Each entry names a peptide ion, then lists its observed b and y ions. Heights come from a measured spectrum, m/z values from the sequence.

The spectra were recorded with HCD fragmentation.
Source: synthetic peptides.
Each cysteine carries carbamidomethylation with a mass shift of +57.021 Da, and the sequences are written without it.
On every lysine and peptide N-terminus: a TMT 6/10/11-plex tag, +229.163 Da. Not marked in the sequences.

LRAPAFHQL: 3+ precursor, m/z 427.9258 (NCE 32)
132.10/8 y1
250.18/13 b2^2
260.16/4 y2
285.70/4 b3^2
334.23/1 b4^2
343.25/8 b1
356.69/1 y6^2
369.74/20 b5^2
397.22/3 y3
443.28/100 b6^2
499.36/1 b2
511.81/86 b7^2
570.39/1 b3
575.84/7 b8^2
712.38/1 y6
738.48/9 b5
885.55/37 b6

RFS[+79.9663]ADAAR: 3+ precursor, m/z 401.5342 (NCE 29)
175.12/90 y1
193.64/45 b1^2
216.61/6 y4^2
246.16/21 y2
267.17/9 b2^2
317.19/100 y3
350.67/15 b3^2
386.27/7 b1
432.22/71 y4
443.70/38 b5^2
479.22/17 b6^2
503.26/55 y5
514.74/14 b7^2

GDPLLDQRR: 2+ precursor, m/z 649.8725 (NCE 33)
175.12/53 y1
287.19/2 b1
331.22/1 y2
402.22/100 b2
449.27/40 y7^2
459.28/22 y3
499.27/1 b3
562.82/11 b8^2
574.31/1 y4
612.36/4 b4
725.44/4 b5
840.47/27 b6
897.53/22 y7
968.53/2 b7
1124.63/11 b8